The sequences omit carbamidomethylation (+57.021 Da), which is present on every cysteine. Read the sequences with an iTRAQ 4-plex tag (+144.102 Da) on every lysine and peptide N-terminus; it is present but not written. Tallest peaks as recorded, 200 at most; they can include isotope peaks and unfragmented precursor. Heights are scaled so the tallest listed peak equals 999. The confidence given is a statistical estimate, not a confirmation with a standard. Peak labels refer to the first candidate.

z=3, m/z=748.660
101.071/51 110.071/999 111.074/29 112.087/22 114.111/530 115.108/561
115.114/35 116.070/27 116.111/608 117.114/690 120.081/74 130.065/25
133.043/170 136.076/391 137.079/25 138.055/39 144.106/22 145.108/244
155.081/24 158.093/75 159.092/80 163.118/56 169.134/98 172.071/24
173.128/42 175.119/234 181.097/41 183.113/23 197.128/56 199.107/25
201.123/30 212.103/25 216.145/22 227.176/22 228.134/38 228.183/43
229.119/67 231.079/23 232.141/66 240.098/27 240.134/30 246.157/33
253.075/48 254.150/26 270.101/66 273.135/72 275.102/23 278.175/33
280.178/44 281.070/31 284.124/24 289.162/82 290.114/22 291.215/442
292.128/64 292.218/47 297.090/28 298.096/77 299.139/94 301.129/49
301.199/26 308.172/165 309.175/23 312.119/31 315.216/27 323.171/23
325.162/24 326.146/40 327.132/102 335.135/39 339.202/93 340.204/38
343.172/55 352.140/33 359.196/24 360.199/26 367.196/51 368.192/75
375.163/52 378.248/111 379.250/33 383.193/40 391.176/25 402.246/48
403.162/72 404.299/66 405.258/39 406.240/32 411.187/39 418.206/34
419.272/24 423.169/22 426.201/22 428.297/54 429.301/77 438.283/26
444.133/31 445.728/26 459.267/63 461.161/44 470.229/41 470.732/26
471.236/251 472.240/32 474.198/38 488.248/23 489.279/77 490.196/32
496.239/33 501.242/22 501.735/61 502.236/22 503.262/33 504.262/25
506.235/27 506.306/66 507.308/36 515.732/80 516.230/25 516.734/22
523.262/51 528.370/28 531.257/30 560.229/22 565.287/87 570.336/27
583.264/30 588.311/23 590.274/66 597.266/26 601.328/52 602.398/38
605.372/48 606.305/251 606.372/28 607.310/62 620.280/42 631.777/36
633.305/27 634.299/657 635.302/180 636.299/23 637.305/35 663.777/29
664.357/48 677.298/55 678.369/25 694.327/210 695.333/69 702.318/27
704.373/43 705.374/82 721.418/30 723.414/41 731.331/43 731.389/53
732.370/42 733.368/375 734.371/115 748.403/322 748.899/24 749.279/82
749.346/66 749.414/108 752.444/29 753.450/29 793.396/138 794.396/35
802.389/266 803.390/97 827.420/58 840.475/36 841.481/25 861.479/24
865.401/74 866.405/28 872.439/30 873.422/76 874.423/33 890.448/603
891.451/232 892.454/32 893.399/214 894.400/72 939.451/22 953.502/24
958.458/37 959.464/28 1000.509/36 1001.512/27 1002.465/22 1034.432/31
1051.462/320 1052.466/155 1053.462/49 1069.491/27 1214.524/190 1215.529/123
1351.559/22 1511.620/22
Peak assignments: none
Interpretation: unassigned
Observed mass: 2242.958 Da

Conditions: Sample source (organism): Mus musculus. Sample details: material: sperm; itraq mix: Cmtm4 knockout and wild type. Protease used: trypsin. Run on Q Exactive.